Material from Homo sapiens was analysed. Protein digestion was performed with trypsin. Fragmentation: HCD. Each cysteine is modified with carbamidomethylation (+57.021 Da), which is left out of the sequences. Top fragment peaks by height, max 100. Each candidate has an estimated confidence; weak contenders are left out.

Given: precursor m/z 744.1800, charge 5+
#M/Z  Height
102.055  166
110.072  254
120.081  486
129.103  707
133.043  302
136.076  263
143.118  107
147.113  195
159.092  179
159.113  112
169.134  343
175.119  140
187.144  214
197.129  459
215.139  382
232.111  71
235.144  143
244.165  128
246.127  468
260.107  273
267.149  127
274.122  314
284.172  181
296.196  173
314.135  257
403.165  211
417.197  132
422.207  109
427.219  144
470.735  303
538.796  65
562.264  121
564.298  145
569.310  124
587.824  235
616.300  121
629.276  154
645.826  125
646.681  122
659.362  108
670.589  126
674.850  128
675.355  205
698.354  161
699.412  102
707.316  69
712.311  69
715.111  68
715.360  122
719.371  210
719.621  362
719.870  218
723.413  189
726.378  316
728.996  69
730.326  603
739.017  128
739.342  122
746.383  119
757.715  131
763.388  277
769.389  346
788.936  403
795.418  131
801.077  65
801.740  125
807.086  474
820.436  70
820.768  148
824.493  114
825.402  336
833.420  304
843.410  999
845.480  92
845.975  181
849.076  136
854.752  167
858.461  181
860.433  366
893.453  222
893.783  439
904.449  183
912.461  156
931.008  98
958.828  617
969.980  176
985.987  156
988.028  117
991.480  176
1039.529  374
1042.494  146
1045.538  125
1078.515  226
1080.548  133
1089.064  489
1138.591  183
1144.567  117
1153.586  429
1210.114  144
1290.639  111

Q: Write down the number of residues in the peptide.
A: It has 34 residues.

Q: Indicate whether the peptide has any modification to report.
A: The answer is no.

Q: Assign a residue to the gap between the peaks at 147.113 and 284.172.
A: A difference of 137.059 is observed; it matches histidine (H), residue mass 137.059.

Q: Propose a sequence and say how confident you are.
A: LTSDPTDIPVVCLESDNGNIMIQKHDGITVAVHK
Probability correct: 0.99
Alternatives: none

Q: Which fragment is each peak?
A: 102.055 imm E; 110.072 imm H; 129.103 y1-H2O; 133.043 imm C(cam); 147.113 y1; 187.144 a2; 197.129 b2-H2O; 215.139 b2; 232.111 internal-VC-CO; 246.127 internal-CL-CO; 260.107 internal-VC; 267.149 y2-NH3; 274.122 internal-CL; 284.172 y2; 296.196 internal-PVV; 314.135 internal-DPT; 403.165 internal-CLE; 417.197 b4; 427.219 internal-PTDI; 538.796 y10 2+; 569.310 internal-PVVCL; 698.354 internal-PVVCLE; 712.311 b7-H2O; 723.413 y13 2+; 726.378 y20 3+; 730.326 b7; 769.389 y21 3+; 788.936 y14 2+; 807.086 y22 3+; 824.493 y8; 825.402 b8-H2O; 843.410 b8; 845.480 y15 2+; 845.975 y15 2+ M+1; 860.433 y23 3+; 893.453 y24 3+; 893.783 y24 3+ M+1; 931.008 y17 2+; 958.828 y26 3+; 988.028 y18 2+; 1039.529 b10; 1045.538 y19 2+; 1080.548 y20-NH3 2+; 1089.064 y20 2+; 1138.591 b11; 1144.567 y21-H2O 2+; 1153.586 y21 2+; 1210.114 y22 2+